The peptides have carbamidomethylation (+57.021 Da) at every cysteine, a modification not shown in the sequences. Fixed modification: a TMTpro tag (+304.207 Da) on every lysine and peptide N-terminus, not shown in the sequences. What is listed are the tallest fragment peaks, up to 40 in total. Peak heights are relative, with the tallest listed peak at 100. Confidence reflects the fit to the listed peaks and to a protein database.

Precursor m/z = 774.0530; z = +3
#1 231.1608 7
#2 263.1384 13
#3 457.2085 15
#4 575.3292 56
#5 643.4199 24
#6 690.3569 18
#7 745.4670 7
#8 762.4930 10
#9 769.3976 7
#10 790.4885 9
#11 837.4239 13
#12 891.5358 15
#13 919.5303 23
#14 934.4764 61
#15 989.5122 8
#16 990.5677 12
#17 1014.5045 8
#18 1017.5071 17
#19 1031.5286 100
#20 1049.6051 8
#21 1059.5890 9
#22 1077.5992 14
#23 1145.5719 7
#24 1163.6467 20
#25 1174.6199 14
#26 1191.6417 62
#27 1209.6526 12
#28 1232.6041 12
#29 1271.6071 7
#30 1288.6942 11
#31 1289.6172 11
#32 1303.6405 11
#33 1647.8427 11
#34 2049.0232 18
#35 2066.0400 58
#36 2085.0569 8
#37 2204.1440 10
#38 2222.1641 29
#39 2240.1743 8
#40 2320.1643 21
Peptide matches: no reliable match

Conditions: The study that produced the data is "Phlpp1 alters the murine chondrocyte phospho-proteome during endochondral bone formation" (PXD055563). The analysed material came from Mus musculus. Experimental condition: material: chondrocytes; extract: phosphopeptide enriched (Fe-NTA); fraction: 01. Cleavage enzyme: trypsin. Instrument = Orbitrap Fusion Lumos.